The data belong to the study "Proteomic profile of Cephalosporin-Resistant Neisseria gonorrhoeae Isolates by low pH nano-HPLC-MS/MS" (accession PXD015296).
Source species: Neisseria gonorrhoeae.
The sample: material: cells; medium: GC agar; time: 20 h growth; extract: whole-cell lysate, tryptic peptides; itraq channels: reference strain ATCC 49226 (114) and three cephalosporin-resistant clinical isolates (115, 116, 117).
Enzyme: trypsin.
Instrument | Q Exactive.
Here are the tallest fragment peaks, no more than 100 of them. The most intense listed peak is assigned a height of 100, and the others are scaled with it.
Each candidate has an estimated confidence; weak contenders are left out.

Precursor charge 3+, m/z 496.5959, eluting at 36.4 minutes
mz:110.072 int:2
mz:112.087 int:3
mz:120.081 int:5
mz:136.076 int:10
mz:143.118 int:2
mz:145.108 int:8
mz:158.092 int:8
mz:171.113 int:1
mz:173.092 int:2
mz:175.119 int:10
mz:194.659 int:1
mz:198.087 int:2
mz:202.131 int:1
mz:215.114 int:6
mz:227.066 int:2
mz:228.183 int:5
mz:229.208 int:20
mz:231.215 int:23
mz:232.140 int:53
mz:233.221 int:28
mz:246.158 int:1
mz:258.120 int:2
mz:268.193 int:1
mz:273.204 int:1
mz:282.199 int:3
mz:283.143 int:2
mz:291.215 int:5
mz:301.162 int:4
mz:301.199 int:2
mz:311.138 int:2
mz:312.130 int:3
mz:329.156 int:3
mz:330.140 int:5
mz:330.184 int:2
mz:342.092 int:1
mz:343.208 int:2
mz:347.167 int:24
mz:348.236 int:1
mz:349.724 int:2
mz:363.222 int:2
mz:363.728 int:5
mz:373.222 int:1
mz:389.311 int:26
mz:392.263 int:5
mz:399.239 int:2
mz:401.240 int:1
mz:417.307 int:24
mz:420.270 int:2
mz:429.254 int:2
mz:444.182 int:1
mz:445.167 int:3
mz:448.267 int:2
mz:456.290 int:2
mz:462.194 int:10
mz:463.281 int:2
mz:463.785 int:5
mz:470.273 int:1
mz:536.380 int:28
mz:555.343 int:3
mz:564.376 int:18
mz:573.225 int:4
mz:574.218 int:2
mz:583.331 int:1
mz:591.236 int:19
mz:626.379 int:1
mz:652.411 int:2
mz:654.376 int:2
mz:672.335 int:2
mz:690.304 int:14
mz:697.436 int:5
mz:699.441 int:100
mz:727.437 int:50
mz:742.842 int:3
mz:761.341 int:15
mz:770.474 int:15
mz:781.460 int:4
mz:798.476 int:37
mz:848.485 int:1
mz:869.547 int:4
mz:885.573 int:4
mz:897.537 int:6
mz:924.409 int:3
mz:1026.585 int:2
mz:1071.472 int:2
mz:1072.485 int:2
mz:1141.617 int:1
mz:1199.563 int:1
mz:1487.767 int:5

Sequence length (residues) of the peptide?
Peptide length = 10 residues.

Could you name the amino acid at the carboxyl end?
It is arginine (R).

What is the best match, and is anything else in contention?
[iTRAQ4plex]-K[iTRAQ4plex]FYAVEDN[Deamidated]GR [99%]

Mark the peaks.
{"112.09": "imm R-NH3", "120.08": "imm F", "136.08": "imm Y", "143.12": "internal AV-CO", "145.11": "intact tag", "158.09": "y1-NH3", "171.11": "internal AV", "175.12": "y1", "215.11": "y2-NH3", "232.14": "y2", "283.14": "internal FY-CO", "311.14": "internal FY", "329.16": "y3-H2O", "330.14": "y3-NH3", "347.17": "y3", "389.31": "a1", "417.31": "b1", "444.18": "y4-H2O", "445.17": "y4-NH3", "462.19": "y4", "536.38": "a2", "564.38": "b2", "573.23": "y5-H2O", "591.24": "y5", "690.30": "y6", "699.44": "a3", "727.44": "b3", "761.34": "y7", "798.48": "b4", "869.55": "a5", "897.54": "b5", "924.41": "y8", "1026.59": "b6", "1071.47": "y9", "1141.62": "b7", "1487.77": "p"}

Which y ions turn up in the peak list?
y1, y2, y3, y4, y5, y6, y7, y8 and y9.

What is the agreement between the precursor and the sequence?
theoretical_mz=496.5959; error=-0.1 ppm.

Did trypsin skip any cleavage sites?
missed=1; after K1.

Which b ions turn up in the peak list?
b1, b2, b3, b4, b5, b6 and b7.